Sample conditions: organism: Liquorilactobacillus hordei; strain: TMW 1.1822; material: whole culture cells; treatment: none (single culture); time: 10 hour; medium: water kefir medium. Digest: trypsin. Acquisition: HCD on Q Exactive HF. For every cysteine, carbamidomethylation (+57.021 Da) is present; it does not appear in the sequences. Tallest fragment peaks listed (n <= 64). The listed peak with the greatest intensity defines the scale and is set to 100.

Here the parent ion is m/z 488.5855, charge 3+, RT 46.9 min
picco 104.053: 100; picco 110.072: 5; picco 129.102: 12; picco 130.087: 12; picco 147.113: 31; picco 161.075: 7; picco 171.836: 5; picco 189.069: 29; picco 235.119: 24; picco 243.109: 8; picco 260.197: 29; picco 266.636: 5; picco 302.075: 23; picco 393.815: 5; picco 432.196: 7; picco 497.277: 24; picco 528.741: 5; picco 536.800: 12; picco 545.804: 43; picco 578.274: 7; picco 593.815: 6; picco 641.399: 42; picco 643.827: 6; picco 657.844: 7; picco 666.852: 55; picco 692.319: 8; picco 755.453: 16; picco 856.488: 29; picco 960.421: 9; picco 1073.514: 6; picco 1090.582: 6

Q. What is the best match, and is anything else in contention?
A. MGANPHTNPGNLIK - 99%

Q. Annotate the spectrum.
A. 104.05 imm(M); 110.07 imm(H); 129.10 y1-H2O+; 130.09 y1-NH3+; 147.11 y1+; 161.08 a2+; 189.07 b2+; 235.12 PH internal; 243.11 GAN internal; 260.20 y2+; 497.28 y9++; 536.80 y10-H2O++; 545.80 y10++; 593.82 y11-H2O++; 641.40 y6+; 657.84 y13-H2O++; 666.85 y13++; 856.49 y8+

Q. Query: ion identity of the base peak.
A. The ion at m/z 104.053 is imm(M), corresponding to the immonium ion of methionine.

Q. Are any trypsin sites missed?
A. None present.

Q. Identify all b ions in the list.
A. b2.